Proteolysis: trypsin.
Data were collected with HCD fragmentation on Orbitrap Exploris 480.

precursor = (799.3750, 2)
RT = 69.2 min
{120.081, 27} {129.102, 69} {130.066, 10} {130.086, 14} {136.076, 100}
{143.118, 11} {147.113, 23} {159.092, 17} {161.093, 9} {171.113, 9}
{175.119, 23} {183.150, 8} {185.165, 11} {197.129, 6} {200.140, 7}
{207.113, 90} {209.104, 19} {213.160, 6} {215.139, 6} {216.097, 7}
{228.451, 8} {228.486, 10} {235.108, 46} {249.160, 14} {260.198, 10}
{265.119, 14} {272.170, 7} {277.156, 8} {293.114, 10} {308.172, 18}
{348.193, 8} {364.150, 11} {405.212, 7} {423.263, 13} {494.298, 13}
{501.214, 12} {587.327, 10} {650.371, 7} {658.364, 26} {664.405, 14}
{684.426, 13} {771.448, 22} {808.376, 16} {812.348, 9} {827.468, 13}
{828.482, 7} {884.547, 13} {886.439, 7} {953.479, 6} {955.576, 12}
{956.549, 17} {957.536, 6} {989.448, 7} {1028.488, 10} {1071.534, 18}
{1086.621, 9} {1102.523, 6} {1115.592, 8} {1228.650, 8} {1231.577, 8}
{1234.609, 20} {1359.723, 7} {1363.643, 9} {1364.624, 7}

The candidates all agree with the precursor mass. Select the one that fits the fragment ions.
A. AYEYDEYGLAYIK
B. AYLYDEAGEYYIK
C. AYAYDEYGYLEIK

AYEYDEYGLAYIK, candidate A.

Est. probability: 99%
Assignments: {"147.113": "y1", "260.198": "y2", "423.263": "y3", "494.298": "y4", "664.405": "y6", "827.468": "y7", "1071.534": "y9", "1234.609": "y10", "1363.643": "y11", "235.108": "b2", "364.150": "b3", "129.102": "y1-H2O", "130.086": "y1-NH3", "207.113": "a2", "348.193": "internal-LAY", "405.212": "internal-YGLA", "136.076": "imm. Y"}